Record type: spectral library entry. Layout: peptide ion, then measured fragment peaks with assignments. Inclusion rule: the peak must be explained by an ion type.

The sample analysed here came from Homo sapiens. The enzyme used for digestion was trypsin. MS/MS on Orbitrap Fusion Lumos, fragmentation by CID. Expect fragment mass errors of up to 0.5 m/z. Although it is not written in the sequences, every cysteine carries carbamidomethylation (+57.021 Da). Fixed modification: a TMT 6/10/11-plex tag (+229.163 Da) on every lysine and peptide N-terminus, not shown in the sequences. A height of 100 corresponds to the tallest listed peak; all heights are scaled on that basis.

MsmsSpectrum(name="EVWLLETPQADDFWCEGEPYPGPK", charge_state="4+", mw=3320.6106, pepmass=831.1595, peaks=[(314.37, 63, "y4²⁺"), (376.29, 10, "y1"), (444.46, 89, "y6²⁺"), (458.19, 7, "b2"), (473.39, 13, "y2"), (530.27, 20, "y3"), (550.95, 24, "b7²⁺"), (627.41, 100, "y4"), (628.40, 39, "y4 iso1"), (644.43, 13, "b3"), (681.94, 14, "y10²⁺"), (757.47, 30, "b4"), (758.49, 15, "b4 iso1"), (775.11, 25, "y11²⁺"), (870.60, 14, "b5"), (887.57, 73, "y6"), (888.49, 39, "y6 iso1"), (906.20, 7, "y13²⁺"), (963.80, 13, "y14²⁺"), (999.60, 46, "b6"), (1000.54, 26, "b6 iso1"), (1100.63, 57, "b7"), (1101.63, 48, "b7 iso1"), (1111.81, 59, "y17²⁺"), (1348.47, 11, "b20²⁺")])
Confidence: secure